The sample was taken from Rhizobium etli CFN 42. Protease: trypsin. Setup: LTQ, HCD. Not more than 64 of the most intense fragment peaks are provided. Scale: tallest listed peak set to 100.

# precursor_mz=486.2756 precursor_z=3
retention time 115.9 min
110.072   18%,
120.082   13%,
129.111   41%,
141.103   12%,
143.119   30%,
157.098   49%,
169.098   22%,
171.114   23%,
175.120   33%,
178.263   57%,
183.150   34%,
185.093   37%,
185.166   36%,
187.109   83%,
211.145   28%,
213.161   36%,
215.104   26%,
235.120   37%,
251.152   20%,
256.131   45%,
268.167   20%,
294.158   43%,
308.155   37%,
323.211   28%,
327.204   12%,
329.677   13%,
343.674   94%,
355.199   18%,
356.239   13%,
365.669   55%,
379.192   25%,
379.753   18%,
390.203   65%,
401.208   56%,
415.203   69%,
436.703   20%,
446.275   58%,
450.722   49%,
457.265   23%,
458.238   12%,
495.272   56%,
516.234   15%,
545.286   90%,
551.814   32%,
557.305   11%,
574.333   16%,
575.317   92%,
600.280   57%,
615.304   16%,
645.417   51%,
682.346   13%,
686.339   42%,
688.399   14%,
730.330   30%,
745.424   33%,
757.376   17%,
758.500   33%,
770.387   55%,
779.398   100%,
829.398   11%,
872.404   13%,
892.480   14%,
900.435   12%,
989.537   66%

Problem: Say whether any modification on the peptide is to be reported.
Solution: None to report.

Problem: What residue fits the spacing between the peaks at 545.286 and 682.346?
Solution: Gap of 137.060 observed, consistent with residue mass 137.059 for histidine (H).

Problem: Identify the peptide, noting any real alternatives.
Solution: SPAVLPLPHPSWR (prob. 99%)

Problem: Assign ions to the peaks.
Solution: imm(H) at 110.07; a2 at 157.10; y1 at 175.12; b2 at 185.09; b3 at 256.13; int(PAV) at 268.17; a4 at 327.20; b4 at 355.20; y6++ at 390.20; y12+++ at 457.27; y8++ at 495.27; y4 at 545.29; y9++ at 551.81; y5 at 682.35; y6 at 779.40; y7 at 892.48; y8 at 989.54
Probably mixed in: HIAYDIGIEGLTR (3+), giving b2 at 251.15; y4 at 446.28; y5 at 575.32; b5 at 600.28; y6 at 688.40; y7 at 745.42; b7 at 770.39